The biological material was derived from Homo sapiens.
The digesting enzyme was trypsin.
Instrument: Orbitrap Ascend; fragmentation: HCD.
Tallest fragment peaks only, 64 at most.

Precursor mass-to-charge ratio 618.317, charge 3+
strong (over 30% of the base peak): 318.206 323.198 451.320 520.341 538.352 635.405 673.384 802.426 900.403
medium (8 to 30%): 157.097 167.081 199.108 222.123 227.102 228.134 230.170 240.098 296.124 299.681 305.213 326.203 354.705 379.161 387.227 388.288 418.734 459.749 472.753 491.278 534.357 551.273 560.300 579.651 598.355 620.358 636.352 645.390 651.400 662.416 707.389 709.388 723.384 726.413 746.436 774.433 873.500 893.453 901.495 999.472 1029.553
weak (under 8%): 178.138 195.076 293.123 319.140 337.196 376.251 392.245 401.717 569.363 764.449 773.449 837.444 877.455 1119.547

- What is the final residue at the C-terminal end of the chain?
  Lysine [K].

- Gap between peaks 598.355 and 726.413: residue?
  Gap 128.058: glutamine (Q), residue mass 128.059.

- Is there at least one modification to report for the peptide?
  Yes - a TMTpro tag on the N-terminus, phosphorylation on S3, oxidation on M9 and a TMTpro tag on K10.

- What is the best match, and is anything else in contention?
  [TMTpro]-ADS[Phospho]LEVQQM[Oxidation]K[TMTpro]
P(correct): 99%
Runners-up: none

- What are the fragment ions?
  y2^2+ at 299.68, tag ion at 305.21, b1 at 376.25, y1 at 451.32, b2 at 491.28, y2-CH4SO at 534.36, b3-H3PO4 at 560.30, y2 at 598.36, y3-CH4SO at 662.42, b4-H3PO4 at 673.38, y3-NH3 at 709.39, y3 at 726.41, b5-H3PO4 at 802.43, y4-NH3 at 837.44, b5 at 900.40, b6-H3PO4 at 901.50, b6 at 999.47, b7-H3PO4 at 1029.55

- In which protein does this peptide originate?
  Merlin (NF2, P35240), residues 313 to 322.

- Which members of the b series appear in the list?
  b1, b2, b5 and b6.

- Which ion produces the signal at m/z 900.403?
  At m/z 900.403 the ion is b5, which denotes the first 5 residues (ADSLE), charge 1+.